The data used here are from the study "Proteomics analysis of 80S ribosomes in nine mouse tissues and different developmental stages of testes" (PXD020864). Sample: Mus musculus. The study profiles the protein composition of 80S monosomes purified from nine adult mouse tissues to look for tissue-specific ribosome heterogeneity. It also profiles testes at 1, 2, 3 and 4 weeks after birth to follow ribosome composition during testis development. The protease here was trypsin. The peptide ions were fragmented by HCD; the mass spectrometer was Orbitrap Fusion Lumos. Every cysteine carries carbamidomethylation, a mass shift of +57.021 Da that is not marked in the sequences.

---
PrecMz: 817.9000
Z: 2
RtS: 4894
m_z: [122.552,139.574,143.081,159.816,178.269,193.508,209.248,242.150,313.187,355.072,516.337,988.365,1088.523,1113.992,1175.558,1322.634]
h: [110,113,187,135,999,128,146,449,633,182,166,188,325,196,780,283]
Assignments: y11 at 1088.523, y12 at 1175.558, y13 at 1322.634, b1 at 143.081, b2 at 242.150, b3 at 313.187
Top hit: [Carbamyl]-VVAFSGDNPASLAGMR
Estimated confidence: 40%
Precursor neutral mass: 1633.785 Da